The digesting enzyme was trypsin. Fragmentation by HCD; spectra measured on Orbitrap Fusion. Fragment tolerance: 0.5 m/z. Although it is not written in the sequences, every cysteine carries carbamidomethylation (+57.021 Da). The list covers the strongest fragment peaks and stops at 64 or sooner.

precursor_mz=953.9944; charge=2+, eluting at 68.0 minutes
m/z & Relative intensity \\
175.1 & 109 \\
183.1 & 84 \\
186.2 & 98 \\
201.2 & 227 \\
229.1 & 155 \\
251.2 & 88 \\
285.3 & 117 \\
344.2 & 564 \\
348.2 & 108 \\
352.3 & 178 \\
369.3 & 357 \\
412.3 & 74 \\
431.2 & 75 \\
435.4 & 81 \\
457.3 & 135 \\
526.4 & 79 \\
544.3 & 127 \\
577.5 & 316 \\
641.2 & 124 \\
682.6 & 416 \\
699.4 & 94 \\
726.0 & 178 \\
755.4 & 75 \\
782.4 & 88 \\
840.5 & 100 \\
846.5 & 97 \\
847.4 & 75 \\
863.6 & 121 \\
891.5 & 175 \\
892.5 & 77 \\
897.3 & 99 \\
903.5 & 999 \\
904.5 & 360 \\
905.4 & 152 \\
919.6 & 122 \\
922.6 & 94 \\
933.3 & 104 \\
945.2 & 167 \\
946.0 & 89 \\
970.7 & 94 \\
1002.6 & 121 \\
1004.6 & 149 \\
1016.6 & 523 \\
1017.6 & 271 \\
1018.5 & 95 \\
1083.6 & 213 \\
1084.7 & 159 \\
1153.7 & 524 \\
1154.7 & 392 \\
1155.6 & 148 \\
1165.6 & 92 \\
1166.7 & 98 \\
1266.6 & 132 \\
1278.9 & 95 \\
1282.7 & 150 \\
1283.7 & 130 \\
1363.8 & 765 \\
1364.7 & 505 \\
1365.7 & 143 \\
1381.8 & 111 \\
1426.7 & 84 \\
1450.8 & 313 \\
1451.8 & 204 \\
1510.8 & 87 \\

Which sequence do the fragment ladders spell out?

At charge 2+, a precursor m/z of 953.9944 gives a neutral mass of 1905.974 Da.

y series, C-terminal end first, starting from the mass of water plus a proton (19.018):
y1 175.1: +156.1 = R
y3 369.3: +194.2 = perhaps G + H, or P + P (order unknown)
y(n) 699.4: +330.1 = a gap of unknown composition
y(n) 846.5: +147.1 = F
y(n) 903.5: +57.0 = G
y(n) 1016.6: +113.1 = L/I
y(n) 1153.7: +137.1 = H
y(n) 1266.6: +112.9 = L/I
y(n) 1363.8: +97.2 = P
y(n) 1450.8: +87.0 = S
From the last y ion to the intact peptide (MH+): 456.2 = a gap of unknown composition

b series from the N-terminal end, starting value H+ (1.007):
b2 229.1: +228.1 = perhaps D + L/I, or E + V, or M + P, or N + N (order unknown)
b3 344.2: +115.1 = D
b4 457.3: +113.1 = L/I
b5 544.3: +87.0 = S
b(n) 891.5: +347.2 = a gap of unknown composition
b(n) 1004.6: +113.1 = L/I

Putting the steps together: {228.1}DLSPLHLGF{330.1}{194.2}R. This is not a full sequence. Any L could be I.

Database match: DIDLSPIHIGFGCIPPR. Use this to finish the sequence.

Gap 228.1 -> DI (228.111)
Gap 330.1 -> GC(cam)I (330.136)
Gap 194.2 -> PP (194.106)
Calculated mass 1905.977 Da; observed 1905.974 Da.

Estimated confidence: 0.99
Fragment annotation:
| m/z | ion |
|---|---|
| 175.1 | y1 |
| 201.2 | a2 |
| 229.1 | b2 |
| 344.2 | b3 |
| 352.3 | y3-NH3 |
| 369.3 | y3 |
| 457.3 | b4 |
| 526.4 | b5-H2O |
| 544.3 | b5 |
| 577.5 | y10++ |
| 682.6 | y12++ |
| 699.4 | y6 |
| 726.0 | y13++ |
| 782.4 | y14++ |
| 846.5 | y7 |
| 891.5 | b8 |
| 892.5 | b8 13C |
| 903.5 | y8 |
| 904.5 | y8 13C |
| 945.2 | prec-H2O++ |
| 1004.6 | b9 |
| 1016.6 | y9 |
| 1017.6 | y9 13C |
| 1153.7 | y10 |
| 1154.7 | y10 13C |
| 1266.6 | y11 |
| 1363.8 | y12 |
| 1364.7 | y12 13C |
| 1450.8 | y13 |
| 1451.8 | y13 13C |
| 1510.8 | a14 |